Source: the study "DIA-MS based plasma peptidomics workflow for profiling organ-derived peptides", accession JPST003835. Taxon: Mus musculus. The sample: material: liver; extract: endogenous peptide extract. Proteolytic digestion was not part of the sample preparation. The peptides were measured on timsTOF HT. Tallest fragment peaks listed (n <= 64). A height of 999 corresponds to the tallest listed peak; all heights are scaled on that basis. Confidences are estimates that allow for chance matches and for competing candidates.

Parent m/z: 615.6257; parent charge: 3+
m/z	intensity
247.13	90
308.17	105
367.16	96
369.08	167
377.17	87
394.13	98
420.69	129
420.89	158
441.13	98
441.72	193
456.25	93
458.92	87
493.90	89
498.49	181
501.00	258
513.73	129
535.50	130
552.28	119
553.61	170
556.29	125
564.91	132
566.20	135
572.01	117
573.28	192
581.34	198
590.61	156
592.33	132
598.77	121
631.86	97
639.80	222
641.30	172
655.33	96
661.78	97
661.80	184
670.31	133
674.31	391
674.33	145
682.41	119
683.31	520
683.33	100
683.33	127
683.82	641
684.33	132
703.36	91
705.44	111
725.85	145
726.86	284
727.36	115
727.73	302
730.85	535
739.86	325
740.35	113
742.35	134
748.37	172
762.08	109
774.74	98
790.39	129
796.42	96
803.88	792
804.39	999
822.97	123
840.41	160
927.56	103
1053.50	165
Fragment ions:
| m/z | ion |
|---|---|
| 367.16 | y3 +QYG |
| 308.17 | b3 +VAH |
| 556.29 | b5 +FT |
| 703.36 | b6 +F |
| 840.41 | b7 +H |
| 639.80 | b11++ |
| 683.31 | b12++ +S |
| 739.86 | b13++ +L |
| 803.88 | b14++ +Q |
| 674.31 | b12-H2O++ |
| 730.85 | b13-H2O++ |
| 683.82 | b12++ isotope |
| 804.39 | b14++ isotope |
Sequence: VAHFTFHPDPESLQYG (confidence 0.99)
Modifications: none
Elemental formula: C86H117N21O25
Error: +1.3 ppm
Intensity explained: 41%
Bond coverage: 8 of 15
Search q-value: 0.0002
Source protein: 2-oxoisovalerate dehydrogenase subunit beta, mitochondrial (Bckdhb, Q6P3A8)
Protein positions: 49-64
Taxon: Mus musculus
Precursor neutral mass: 1843.855 Da
Residues the ladder does not order: V1-H3, F4-T5, P8-E11, Y15-G16